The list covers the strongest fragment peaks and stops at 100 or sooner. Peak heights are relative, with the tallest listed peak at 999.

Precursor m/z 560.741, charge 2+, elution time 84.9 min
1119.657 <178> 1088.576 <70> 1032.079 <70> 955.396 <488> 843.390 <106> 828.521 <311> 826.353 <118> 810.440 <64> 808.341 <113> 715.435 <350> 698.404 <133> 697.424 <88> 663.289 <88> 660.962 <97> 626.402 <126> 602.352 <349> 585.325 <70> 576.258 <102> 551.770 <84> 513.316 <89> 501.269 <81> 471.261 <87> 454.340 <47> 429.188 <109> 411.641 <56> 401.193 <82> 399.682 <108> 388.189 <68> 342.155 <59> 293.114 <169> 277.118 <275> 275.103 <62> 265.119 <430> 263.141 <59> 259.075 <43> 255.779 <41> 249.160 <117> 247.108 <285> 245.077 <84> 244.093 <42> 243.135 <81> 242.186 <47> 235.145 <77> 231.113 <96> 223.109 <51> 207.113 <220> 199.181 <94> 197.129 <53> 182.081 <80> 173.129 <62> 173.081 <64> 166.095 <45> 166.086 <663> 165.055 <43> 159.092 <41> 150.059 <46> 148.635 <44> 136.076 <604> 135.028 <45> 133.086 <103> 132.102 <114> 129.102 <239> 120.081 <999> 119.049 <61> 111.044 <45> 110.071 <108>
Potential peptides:
* AYGHFSYEF	confident
PTMs: none
Formula: C55H65N11O15
Share of listed intensity explained: 49%
Bonds covered: 5 of 8
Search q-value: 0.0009
Source protein: Alpha-protein kinase 1 (ALPK1, Q96QP1)
Precursor neutral mass: 1119.467 Da
What each peak is: imm H (110.071), imm F (120.081), imm Y (136.076), y1 (166.086), a2 (207.113), YE-CO internal (265.119), YE-H2O internal (275.103), y2-H2O (277.118), YE internal (293.114), GHF internal (342.155), a4 (401.193), b4 (429.188), b5 (576.258), b6 (663.289), b7-H2O (808.341), b7 (826.353), b8 (955.396)

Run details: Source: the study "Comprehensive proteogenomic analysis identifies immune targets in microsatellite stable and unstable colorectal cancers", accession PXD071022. The sample under study is from Homo sapiens. Sample details: material: primary tumor tissue (colon); clinical group: mucinous adenocarcinoma; extract: HLA class I peptides (W6/32 immunoprecipitation). The analysis was done without digesting the sample with a protease. Spectra from Orbitrap Ascend.